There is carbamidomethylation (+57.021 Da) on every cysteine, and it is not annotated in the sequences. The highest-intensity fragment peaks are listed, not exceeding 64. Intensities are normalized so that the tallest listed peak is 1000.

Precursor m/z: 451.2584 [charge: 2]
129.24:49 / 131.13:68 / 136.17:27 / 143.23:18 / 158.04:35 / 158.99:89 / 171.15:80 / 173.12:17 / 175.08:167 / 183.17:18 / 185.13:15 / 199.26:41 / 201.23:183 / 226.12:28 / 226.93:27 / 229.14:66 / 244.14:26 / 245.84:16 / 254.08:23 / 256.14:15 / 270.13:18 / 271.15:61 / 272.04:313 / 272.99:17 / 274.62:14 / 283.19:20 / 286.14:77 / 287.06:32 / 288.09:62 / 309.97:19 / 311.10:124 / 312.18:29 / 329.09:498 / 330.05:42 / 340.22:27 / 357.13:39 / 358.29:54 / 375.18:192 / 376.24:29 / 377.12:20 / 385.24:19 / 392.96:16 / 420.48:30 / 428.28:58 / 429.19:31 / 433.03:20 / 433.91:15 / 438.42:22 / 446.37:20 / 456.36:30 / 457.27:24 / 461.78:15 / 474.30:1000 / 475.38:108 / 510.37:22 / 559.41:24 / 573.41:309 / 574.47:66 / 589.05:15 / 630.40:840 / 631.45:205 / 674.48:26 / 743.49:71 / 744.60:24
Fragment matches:
* 175.08 = y1
* 288.09 = y2
* 474.30 = y4
* 573.41 = y5
* 630.40 = y6
* 201.23 = b2
* 272.04 = b3
* 329.09 = b4
* 428.28 = b5
* 158.04 = y1-NH3
* 271.15 = y2-NH3
* 456.36 = y4-H2O
* 254.08 = b3-H2O
* 311.10 = b4-H2O
* 244.14 = a3
* 475.38 = y4 M+1
* 574.47 = y5 M+1
* 631.45 = y6 M+1
Candidates, best first:
1) TVAGVDAIR (uncertain)
2) TVAVGDAIR (outside chance)
Two adjacent residues could be the other way round.

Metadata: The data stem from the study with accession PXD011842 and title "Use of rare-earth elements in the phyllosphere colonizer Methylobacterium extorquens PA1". Sample species: Methylorubrum extorquens PA1. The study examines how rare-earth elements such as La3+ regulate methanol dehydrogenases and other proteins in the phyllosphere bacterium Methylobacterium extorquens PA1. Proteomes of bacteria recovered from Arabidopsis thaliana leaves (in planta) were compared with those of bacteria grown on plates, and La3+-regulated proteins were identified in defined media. Conditions of this sample: strain: PA1; material: bacterial cells. Protease for the digest: trypsin. The instrument was Orbitrap Fusion, and the fragmentation method was HCD. Fragment m/z values are accurate only to about 0.5.